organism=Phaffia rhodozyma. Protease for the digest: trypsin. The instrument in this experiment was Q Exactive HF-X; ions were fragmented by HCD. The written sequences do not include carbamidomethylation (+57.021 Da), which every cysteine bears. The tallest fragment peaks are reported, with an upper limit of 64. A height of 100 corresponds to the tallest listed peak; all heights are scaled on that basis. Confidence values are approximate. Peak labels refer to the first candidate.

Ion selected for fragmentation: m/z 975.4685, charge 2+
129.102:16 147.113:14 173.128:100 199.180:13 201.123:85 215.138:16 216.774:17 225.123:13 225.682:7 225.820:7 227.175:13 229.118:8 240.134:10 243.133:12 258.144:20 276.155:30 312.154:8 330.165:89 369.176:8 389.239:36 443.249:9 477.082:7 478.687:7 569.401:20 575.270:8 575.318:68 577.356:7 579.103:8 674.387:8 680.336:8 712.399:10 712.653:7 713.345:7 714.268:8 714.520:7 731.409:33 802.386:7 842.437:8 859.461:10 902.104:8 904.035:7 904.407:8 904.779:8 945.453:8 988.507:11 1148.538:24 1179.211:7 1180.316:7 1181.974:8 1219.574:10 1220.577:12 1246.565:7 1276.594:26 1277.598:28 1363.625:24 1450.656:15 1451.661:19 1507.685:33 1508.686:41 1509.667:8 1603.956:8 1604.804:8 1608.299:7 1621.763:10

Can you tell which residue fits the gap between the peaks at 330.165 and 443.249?
It works out to 113.084, which fits leucine or isoleucine (L/I) (residue mass 113.084).

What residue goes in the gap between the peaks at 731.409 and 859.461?
The match is glutamine (Q): gap 128.052, residue mass 128.059.

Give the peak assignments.
y1 +K 147.113; y2 +E 276.155; y3 +L 389.239; y4 +W 575.318; y5 +V 674.387; y6 +G 731.409; y7 +Q 859.461; y8 +E 988.507; y9 +C 1148.538; y10 +A 1219.574; y11 +G 1276.594; y12 +S 1363.625; y13 +S 1450.656; y14 +G 1507.685; b2 +TV 201.123; b3 +E 330.165; b4 +L 443.249; b9 802.386; y1-18 129.102; y2-18 258.144; y7-17 842.437; b3-18 312.154; b8-18 713.345; a2 173.128; int. EL-28 215.138; int. EL-18 225.123; int. VE 229.118; int. EL 243.133; y10 M+1 1220.577; y11 M+1 1277.598; y13 M+1 1451.661; y14 M+1 1508.686

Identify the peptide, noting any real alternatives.
1) TVELGSSGACEQGVWLEK	99%

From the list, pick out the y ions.
y1, y2, y3, y4, y5, y6, y7, y8, y9, y10, y11, y12, y13 and y14.